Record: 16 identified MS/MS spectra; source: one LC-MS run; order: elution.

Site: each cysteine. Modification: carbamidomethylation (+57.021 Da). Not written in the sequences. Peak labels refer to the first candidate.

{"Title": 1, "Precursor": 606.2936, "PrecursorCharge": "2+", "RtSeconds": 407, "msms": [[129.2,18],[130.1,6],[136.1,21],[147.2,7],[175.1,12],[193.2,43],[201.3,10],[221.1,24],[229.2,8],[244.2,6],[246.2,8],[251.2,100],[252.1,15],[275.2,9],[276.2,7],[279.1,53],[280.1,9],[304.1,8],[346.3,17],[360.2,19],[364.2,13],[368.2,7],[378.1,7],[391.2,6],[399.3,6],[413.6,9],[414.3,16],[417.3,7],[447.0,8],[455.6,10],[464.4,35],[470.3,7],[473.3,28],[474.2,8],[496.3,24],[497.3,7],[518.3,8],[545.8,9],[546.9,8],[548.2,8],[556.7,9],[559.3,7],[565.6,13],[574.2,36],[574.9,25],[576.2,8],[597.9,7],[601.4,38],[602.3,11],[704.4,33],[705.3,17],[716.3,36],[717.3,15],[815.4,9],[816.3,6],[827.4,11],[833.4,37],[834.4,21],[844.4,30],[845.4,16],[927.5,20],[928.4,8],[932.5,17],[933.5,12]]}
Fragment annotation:
175.1 y1
246.2 y2
360.2 y3
473.3 y4
601.4 y5
716.3 y6
844.4 y7
221.1 b2
368.2 b3
229.2 y2-NH3
193.2 a2
496.3 b4 or y8^2+
136.1 Y immonium
474.2 y4 iso1
602.3 y5 iso1
717.3 y6 iso1
845.4 y7 iso1
What it could be:
#1 GYM(+15.99)QDKLNAR - 0.99
Molecular formula: C50H82N16O17S; Intensity explained: 32%; Bonds covered: 8 of 9; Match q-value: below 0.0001; Source protein: Metalloprotease TldD (tldD, P0AGG8); Residues whose order the peaks leave open: G1-Y2

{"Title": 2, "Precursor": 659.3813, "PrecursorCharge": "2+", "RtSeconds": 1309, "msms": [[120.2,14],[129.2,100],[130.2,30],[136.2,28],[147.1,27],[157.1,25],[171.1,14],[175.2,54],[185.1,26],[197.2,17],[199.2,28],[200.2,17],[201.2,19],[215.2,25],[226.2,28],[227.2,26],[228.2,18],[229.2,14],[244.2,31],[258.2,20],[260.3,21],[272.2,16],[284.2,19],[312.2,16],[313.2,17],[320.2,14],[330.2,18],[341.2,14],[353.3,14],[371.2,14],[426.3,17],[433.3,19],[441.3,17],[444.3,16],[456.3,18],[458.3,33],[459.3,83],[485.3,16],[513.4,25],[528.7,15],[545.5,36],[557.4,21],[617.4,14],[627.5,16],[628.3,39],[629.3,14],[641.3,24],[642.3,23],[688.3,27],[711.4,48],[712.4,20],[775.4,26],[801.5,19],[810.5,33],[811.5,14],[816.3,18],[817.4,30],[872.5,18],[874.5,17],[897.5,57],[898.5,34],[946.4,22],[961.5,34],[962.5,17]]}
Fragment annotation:
175.2 y1
557.4 y5
628.3 y6
775.4 y7
874.5 y8
961.5 y9
545.5 y10^2+
444.3 b4
459.3 b9^2+
157.1 y1-H2O
426.3 b4-H2O
201.2 a2
629.3 y6 iso1
962.5 y9 iso1
What it could be:
#1 IDKSVM(+15.99)AGVIIR - 0.99
Molecular formula: C57H104N16O17S; Intensity explained: 26%; Bonds covered: 8 of 11; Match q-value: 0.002; Source protein: ATP synthase subunit delta (atpH, P0ABA5); Residues whose order the peaks leave open: I1-D2, G8-V9

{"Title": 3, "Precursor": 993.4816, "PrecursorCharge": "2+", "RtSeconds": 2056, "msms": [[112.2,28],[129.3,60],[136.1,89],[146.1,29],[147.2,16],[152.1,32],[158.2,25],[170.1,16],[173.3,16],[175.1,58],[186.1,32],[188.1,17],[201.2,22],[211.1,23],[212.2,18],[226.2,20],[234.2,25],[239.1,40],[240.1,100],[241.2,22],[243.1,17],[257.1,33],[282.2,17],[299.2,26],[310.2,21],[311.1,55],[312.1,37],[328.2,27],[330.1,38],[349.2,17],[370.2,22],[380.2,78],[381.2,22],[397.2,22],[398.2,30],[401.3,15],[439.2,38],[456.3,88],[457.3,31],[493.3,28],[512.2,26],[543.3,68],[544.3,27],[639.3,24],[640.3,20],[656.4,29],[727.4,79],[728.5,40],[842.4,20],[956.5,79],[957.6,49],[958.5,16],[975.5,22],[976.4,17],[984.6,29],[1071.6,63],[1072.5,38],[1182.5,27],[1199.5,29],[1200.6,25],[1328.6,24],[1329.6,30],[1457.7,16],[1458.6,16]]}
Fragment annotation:
234.2 y2
349.2 y3
512.2 y4
186.1 b2
299.2 b3
656.4 b6
1199.5 y10-H2O
282.2 b3-NH3
397.2 b4-NH3
639.3 b6-NH3
1457.7 b13-NH3
158.2 a2
984.6 prec-H2O^2+
136.1 Y immonium
1200.6 y10-H2O iso1
1458.6 b13-NH3 iso1
What it could be:
#1 NAIDKNLDGEYQLYDSK - 0.90
Molecular formula: C86H132N22O32; Intensity explained: 21%; Bonds covered: 6 of 16; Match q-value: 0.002; Residues whose order the peaks leave open: N1-A2, D4-N6, L7-L13, S16-K17

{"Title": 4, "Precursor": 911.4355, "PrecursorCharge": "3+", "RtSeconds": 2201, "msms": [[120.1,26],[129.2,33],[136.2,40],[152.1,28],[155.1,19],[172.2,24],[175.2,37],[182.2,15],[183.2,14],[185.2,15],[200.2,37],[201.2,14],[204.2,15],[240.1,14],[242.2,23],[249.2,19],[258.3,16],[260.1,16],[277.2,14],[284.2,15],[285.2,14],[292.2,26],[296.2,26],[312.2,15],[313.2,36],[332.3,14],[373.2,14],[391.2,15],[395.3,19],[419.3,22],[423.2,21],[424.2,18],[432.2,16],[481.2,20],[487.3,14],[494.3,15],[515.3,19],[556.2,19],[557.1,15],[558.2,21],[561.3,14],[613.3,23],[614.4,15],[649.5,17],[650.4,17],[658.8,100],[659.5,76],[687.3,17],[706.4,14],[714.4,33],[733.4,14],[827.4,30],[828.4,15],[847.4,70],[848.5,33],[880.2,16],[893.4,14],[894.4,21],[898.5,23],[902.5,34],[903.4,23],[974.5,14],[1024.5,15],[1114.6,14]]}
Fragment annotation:
204.2 y2
332.3 y4
419.3 y5
556.2 y6
613.3 y7
714.4 y8
827.4 y9
974.5 y10
200.2 b2
313.2 b3
706.4 b13^2+
880.2 b16^2+
129.2 y1-H2O
182.2 b2-H2O
296.2 b3-NH3
172.2 a2
120.1 F immonium
What it could be:
#1 QALQGVTFHM(+15.99)QPGEM(+15.99)AFLTGHSGAGK - 0.90
Molecular formula: C118H182N34O37S2; Intensity explained: 27%; Bonds covered: 11 of 25; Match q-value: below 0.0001; Source protein: Cell division ATP-binding protein FtsE (ftsE, P0A9R9); Residues whose order the peaks leave open: Q1-A2, Q4-G13, E14-A16, G23-A24, G25-K26

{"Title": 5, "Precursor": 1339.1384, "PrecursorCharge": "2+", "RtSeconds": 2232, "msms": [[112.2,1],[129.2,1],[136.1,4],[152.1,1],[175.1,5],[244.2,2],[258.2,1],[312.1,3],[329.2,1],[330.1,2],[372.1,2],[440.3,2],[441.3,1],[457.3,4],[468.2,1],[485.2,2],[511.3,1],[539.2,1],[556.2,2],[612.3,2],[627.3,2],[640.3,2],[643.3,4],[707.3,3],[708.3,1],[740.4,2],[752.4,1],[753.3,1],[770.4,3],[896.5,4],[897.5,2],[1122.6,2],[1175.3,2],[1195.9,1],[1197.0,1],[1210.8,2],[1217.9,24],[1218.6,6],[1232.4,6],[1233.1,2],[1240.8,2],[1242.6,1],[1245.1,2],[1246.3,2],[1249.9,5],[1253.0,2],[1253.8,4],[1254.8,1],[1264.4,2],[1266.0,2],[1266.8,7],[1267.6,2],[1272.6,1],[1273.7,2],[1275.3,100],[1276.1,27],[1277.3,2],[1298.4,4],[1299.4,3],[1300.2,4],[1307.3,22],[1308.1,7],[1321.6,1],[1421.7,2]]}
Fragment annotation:
175.1 y1
1217.9 y21^2+
1253.0 y22^2+
244.2 b3
372.1 b4
896.5 b9
457.3 a5
897.5 b9 iso1
What it could be:
#1 DGAQLAALRPEVAEQTETM(+15.99)EQAM(+15.99)R - 0.90
Molecular formula: C108H181N33O42S2; Intensity explained: 14%; Bonds covered: 5 of 23; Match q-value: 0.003; Source protein: UDP-N-acetylmuramoylalanine--D-glutamate ligase (murD, P14900); Residues whose order the peaks leave open: D1-G2, L5-R9, P10-M23

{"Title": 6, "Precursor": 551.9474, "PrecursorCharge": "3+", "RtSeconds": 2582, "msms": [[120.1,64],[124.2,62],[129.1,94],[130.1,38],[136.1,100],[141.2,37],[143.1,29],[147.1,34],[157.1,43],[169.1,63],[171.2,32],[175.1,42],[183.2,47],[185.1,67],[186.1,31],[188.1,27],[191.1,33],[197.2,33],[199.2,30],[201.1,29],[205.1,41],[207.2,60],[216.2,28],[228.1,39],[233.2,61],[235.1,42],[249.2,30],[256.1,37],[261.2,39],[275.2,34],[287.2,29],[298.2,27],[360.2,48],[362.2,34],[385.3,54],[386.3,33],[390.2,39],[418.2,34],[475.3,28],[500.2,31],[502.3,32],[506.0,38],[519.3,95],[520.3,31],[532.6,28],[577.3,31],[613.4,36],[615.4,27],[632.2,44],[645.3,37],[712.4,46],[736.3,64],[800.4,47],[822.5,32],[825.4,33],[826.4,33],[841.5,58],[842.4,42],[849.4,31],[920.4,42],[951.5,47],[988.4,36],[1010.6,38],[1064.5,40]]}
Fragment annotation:
175.1 y1
360.2 y3
475.3 y4
822.5 y7
951.5 y8
1064.5 y9
205.1 b2
157.1 y1-H2O
188.1 b2-NH3
120.1 F immonium
What it could be:
#1 GM(+15.99)ASGAVIESFLDKGR - 0.90
Molecular formula: C70H116N20O24S; Intensity explained: 15%; Bonds covered: 7 of 15; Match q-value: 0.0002; Source protein: Translation initiation factor IF-2 (infB, P0A706); Residues whose order the peaks leave open: G1-M2, A3-V7, S10-L12, K14-G15

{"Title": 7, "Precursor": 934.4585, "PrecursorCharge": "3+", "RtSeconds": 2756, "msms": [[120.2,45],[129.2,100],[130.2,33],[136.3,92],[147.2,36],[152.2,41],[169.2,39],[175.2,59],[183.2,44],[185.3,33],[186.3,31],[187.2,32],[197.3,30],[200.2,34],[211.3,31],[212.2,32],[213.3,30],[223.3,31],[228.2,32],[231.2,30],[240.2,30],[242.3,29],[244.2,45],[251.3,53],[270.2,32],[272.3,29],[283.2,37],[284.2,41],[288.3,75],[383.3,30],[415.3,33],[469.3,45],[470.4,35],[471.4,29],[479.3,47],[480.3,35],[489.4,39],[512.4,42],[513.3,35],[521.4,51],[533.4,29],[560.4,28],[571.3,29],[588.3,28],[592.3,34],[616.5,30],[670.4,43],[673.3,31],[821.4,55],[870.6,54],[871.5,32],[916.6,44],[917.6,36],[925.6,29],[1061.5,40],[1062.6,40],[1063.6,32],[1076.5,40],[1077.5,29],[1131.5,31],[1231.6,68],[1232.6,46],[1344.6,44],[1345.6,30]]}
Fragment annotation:
147.2 y1
560.4 y4
1061.5 y8
1231.6 y10
616.5 y10^2+
251.3 b2
183.2 b3^2+
521.4 b9^2+
673.3 b12^2+
1344.6 y11 or b12
120.2 F immonium
1232.6 y10 iso1
What it could be:
#1 IHNGDM(+15.99)QQTVFGILGINEEEQREK - 0.90
Molecular formula: C118H189N35O42S; Intensity explained: 20%; Bonds covered: 8 of 23; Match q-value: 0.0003; Source protein: Aspartate--tRNA ligase (aspS, Q8XCI7); Residues whose order the peaks leave open: I1-H2, G4-T9, V10-G12, G15-I16, N17-E20, Q21-E23

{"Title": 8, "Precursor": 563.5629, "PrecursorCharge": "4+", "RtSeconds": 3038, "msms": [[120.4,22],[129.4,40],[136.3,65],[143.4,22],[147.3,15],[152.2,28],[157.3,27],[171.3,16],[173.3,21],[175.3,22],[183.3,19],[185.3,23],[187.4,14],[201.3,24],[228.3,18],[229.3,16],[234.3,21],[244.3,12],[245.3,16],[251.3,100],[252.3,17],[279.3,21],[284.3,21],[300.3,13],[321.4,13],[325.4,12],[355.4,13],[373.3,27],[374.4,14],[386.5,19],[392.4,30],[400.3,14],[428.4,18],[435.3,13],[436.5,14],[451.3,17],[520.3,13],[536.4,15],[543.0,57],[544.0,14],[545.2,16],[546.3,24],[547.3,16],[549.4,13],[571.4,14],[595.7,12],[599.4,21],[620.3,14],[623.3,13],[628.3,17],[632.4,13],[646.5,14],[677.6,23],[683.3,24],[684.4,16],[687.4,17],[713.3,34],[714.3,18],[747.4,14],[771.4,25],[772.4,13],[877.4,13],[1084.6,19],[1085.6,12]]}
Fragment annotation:
175.3 y1
1084.6 y10
543.0 y10^2+
400.3 y11^3+
677.6 y13^2+
713.3 y14^2+
201.3 b2
157.3 y1-H2O
183.3 b2-H2O
173.3 a2
599.4 y11^2+ or y5-NH3
1085.6 y10 iso1
What it could be:
#1 EAGIDEVIAGVLPDGKAEAIKR - 0.99
Molecular formula: C98H167N27O33; Intensity explained: 22%; Bonds covered: 6 of 21; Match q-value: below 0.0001; Source protein: Copper-exporting P-type ATPase (copA, Q8XD24); Residues whose order the peaks leave open: E1-A2, G3-I8, G10-V11, P13-K21

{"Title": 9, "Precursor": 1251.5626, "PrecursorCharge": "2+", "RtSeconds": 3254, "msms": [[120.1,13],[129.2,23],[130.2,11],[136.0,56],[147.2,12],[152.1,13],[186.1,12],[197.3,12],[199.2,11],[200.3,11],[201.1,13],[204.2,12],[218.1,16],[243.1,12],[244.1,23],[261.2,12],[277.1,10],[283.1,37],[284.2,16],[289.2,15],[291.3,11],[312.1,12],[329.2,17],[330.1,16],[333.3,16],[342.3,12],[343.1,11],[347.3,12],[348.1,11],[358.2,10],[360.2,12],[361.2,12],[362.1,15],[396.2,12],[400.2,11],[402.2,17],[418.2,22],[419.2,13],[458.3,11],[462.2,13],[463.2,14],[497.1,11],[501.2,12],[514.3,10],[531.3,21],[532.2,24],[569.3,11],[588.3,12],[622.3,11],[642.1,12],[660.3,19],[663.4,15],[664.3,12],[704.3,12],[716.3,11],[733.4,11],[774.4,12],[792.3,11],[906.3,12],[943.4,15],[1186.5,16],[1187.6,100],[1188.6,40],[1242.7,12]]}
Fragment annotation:
147.2 y1
218.1 y2
347.3 y3
418.2 y4
531.3 y5
660.3 y6
333.3 b3
462.2 b4
622.3 b5
129.2 y1-H2O
400.2 y4-H2O
514.3 y5-NH3
201.1 b2-H2O or y2-NH3
1242.7 prec-H2O^2+
What it could be:
#1 FANECQIEM(+15.99)LGSAEM(+15.99)VELAEAK - 0.90
Molecular formula: C104H168N26O39S3; Intensity explained: 20%; Bonds covered: 9 of 21; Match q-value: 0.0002; Source protein: Glutamate racemase (murI, P63633); Residues whose order the peaks leave open: F1-N3, Q6-V16

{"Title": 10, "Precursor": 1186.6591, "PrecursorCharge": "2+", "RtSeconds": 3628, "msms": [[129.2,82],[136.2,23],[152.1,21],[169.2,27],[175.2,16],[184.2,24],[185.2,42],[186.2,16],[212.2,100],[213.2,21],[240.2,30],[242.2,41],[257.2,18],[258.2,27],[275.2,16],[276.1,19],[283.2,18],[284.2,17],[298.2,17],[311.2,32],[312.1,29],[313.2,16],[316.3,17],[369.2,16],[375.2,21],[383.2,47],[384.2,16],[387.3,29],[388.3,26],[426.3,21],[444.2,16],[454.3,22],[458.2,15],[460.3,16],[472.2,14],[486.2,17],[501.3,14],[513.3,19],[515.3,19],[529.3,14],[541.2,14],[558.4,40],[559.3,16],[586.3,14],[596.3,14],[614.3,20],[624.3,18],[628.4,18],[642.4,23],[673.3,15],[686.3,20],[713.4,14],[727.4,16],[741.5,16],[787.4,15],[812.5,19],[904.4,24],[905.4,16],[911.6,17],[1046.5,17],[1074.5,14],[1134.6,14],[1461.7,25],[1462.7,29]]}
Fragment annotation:
275.2 y2
388.3 y3
501.3 y4
558.4 y5
673.3 y6
1461.7 y14
185.2 b2
298.2 b3
426.3 b4
513.3 b5
642.4 b6
741.5 b7
812.5 b8
911.6 b9
257.2 y2-H2O
258.2 y2-NH3
624.3 b6-H2O
614.3 a6
713.4 a7
129.2 y1-H2O or y2-H2O^2+
559.3 y5 iso1
What it could be:
#1 IALKSEVAVPGIDASTFDGIIQK - 0.99
Molecular formula: C107H178N26O34; Intensity explained: 35%; Bonds covered: 13 of 22; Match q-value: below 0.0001; Source protein: Peroxiredoxin OsmC (osmC, P0C0L2); Residues whose order the peaks leave open: I1-A2, P10-F17, Q22-K23

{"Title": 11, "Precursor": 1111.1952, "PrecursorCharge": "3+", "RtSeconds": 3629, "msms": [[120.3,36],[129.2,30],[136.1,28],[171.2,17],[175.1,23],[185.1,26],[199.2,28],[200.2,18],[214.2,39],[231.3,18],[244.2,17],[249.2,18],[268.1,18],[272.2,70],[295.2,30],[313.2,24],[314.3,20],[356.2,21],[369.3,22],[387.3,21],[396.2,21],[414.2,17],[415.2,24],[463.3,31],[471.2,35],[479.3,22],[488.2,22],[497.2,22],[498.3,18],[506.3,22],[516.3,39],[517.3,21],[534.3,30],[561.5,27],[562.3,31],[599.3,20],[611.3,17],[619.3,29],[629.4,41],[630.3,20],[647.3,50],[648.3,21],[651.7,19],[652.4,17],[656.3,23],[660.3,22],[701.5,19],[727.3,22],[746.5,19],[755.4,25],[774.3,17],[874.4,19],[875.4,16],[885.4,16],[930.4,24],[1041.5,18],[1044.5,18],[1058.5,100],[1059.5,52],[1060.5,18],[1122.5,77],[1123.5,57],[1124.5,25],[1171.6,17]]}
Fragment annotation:
175.1 y3^2+
463.3 y4
562.3 y5
1122.5 y11
199.2 b2
387.3 b4
534.3 b5
647.3 b6
129.2 y1-H2O
516.3 b5-H2O
629.4 b6-H2O
171.2 a2
272.2 a3
506.3 a5
619.3 a6
120.3 F immonium
630.3 b6-H2O iso1
648.3 b6 iso1
1123.5 y11 iso1
What it could be:
#1 TPTSFLPEEDQGVFM(+15.99)TTAQLPSGATM(+15.99)VNTTK - 0.90
Molecular formula: C143H227N35O52S2; Intensity explained: 39%; Bonds covered: 8 of 30; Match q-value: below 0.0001; Source protein: Multidrug resistance protein MdtF (mdtF, Q8X3J5); Residues whose order the peaks leave open: T1-P2, T3-S4, P7-L20, P21-M26, T29-K31

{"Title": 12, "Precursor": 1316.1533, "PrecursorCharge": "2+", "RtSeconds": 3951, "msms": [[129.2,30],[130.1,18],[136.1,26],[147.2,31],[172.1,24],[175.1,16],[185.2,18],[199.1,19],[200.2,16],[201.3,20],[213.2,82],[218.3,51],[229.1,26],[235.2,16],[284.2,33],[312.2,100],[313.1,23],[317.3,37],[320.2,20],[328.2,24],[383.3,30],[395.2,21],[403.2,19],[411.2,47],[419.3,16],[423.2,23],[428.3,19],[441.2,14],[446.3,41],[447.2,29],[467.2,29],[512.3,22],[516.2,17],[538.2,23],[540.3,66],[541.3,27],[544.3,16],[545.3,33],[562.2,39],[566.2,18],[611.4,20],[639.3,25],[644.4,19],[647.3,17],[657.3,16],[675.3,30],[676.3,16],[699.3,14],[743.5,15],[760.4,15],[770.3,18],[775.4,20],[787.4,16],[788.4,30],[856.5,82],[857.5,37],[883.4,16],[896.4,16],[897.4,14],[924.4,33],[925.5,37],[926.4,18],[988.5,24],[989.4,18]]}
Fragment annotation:
147.2 y1
218.3 y2
317.3 y3
446.3 y4
545.3 y5
644.4 y6
856.5 y8
467.2 b4
566.2 b5
988.5 b9
129.2 y1-H2O
428.3 y4-H2O
538.2 a5
639.3 a6
136.1 Y immonium
857.5 y8 iso1
989.4 b9 iso1
What it could be:
#1 FGM(+15.99)DVTLAHPEGYDLIPDVVEVAK - 0.99
Molecular formula: C119H183N27O38S; Intensity explained: 31%; Bonds covered: 10 of 23; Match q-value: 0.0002; Residues whose order the peaks leave open: F1-D4, T6-H9, P10-I16, P17-D18

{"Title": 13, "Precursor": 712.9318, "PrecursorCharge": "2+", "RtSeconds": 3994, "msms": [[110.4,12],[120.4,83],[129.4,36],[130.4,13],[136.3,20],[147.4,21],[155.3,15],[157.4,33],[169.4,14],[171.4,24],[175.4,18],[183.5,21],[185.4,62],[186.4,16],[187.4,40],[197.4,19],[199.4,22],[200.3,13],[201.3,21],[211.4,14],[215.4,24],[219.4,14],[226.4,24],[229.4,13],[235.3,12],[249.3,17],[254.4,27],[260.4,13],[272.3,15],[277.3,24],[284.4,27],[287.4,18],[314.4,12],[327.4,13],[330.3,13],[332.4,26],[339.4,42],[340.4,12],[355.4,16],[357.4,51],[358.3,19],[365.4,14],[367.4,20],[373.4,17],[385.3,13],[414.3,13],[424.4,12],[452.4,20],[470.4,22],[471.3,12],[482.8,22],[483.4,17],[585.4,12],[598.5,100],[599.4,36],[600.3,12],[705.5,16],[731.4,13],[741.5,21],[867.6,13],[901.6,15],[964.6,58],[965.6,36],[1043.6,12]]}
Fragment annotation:
147.4 y1
260.4 y2
373.4 y3
598.5 y5
867.6 y8
964.6 y9
185.4 b2
332.4 b3
129.4 y1-H2O
355.4 y3-H2O
314.4 b3-H2O
157.4 a2
120.4 F immonium
599.4 y5 iso1
965.6 y9 iso1
What it could be:
#1 LAFEPGVIPQLLK - 0.99
Molecular formula: C69H113N15O17; Intensity explained: 38%; Bonds covered: 8 of 12; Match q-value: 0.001; Source protein: Histidine biosynthesis bifunctional protein HisB (hisB, Q9S5G5); Residues whose order the peaks leave open: L1-A2, G6-I8, P9-Q10

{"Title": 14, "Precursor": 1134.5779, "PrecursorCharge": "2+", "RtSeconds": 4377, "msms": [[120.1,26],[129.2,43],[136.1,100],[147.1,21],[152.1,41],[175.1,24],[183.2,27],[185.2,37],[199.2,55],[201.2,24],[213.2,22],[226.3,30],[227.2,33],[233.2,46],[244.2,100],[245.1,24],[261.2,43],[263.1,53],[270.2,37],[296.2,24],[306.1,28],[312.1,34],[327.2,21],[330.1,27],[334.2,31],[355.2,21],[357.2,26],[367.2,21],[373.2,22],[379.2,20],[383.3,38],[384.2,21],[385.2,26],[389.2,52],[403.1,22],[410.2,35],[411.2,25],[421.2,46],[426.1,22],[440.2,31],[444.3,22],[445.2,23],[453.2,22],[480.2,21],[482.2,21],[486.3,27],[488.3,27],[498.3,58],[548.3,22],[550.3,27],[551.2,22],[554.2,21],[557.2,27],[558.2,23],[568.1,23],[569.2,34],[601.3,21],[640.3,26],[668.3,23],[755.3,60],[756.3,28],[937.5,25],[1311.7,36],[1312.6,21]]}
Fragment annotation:
147.1 y1
244.2 y2
357.2 y3
444.3 y4
1311.7 y13
227.2 b2
385.2 b4
129.2 y1-H2O
226.3 y2-H2O
296.2 b3-H2O
367.2 b4-H2O
199.2 a2
557.2 y5 or y11^2+
120.1 F immonium
136.1 Y immonium
1312.6 y13 iso1
What it could be:
#1 LISAM(+15.99)DFYPTALDAADISIPK - 0.90
Molecular formula: C103H162N22O33S; Intensity explained: 30%; Bonds covered: 7 of 20; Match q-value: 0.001; Source protein: Uncharacterized sulfatase YdeN (ydeN, P77318); Residues whose order the peaks leave open: S3-A4, M5-Y8, P9-I17

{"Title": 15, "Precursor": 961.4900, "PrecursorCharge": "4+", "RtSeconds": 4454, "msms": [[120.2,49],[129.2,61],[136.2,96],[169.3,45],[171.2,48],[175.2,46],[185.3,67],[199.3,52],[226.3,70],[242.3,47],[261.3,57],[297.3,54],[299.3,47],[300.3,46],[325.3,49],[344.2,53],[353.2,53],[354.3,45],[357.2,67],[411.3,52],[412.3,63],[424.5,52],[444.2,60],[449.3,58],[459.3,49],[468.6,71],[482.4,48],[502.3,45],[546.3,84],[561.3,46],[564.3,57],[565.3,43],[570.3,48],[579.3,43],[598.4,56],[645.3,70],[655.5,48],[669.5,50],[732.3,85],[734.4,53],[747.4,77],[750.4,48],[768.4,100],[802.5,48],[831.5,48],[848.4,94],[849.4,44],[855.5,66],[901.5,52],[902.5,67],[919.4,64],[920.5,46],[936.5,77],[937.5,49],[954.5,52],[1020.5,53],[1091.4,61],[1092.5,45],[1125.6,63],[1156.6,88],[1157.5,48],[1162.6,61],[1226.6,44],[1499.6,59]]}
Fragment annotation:
449.3 y4
564.3 y5
734.4 y7
848.4 y8
919.4 y9
1020.5 y10
1091.4 y11
1162.6 y12
561.3 b6
802.5 b8
901.5 b9
1156.6 b23^2+
954.5 b10-H2O
120.2 F immonium
849.4 y8 iso1
920.5 y9 iso1
What it could be:
#1 FAGDLGQLVAGQIM(+15.99)QSPAGKTPQGQALAATANGIDSNTK - 0.90
Molecular formula: C163H268N48O57S; Intensity explained: 25%; Bonds covered: 12 of 38; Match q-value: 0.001; Source protein: Long-chain fatty acid transport protein (fadL, Q8XCN6); Residues whose order the peaks leave open: F1-G6, Q7-L8, A10-Q23, G24-L27, G33-I34, S36-K39

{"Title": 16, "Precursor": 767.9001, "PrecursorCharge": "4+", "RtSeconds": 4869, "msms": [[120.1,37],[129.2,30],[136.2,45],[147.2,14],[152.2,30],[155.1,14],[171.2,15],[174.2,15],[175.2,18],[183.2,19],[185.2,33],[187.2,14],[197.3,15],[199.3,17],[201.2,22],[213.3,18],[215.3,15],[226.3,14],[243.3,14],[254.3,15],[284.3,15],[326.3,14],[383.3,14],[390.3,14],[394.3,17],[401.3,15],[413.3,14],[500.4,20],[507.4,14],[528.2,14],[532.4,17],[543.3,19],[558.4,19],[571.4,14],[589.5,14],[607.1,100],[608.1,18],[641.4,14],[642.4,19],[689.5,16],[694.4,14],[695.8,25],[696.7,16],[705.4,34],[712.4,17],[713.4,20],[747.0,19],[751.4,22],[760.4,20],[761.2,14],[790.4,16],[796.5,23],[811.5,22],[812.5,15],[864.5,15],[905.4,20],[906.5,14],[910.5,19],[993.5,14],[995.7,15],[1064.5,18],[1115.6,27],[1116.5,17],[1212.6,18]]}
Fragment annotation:
175.2 y1
532.4 y5
790.4 y7
905.4 y8
1115.6 y10
558.4 y10^2+
1212.6 y11
607.1 y11^2+
528.2 b7
641.4 b8
712.4 b9
811.5 b10
910.5 b11
1064.5 b13
694.4 b9-H2O
120.1 F immonium
812.5 b10 iso1
906.5 y8 iso1
1116.5 y10 iso1
What it could be:
#1 SGVGGGILAVVPGVM(+15.99)GIAAFSPPLDEEGNSVR - 0.90
Molecular formula: C134H218N36O44S; Intensity explained: 34%; Bonds covered: 12 of 31; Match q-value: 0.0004; Source protein: Glutaminase 1 (glsA1, Q8XD23); Residues whose order the peaks leave open: S1-I7, P12-G13, V14-S21, P23-L24, G28-V31

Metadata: Sample: Escherichia coli. Clinical Escherichia coli and Klebsiella pneumoniae isolates were profiled by whole genome sequencing, broth microdilution susceptibility testing and shotgun proteomics to see which antimicrobial resistance proteins can be detected by LC-MS/MS and explain resistance to beta-lactams, aminoglycosides and fluoroquinolones. Protein abundances, including porins, were compared between resistant and susceptible isolates. Conditions of this sample: material: cell pellet; medium: Mueller-Hinton II broth; time: overnight culture. The proteins underwent trypsin digestion. Spectra were acquired by HCD fragmentation; the instrument was Orbitrap Fusion Lumos. Fragment tolerance: 0.5 m/z.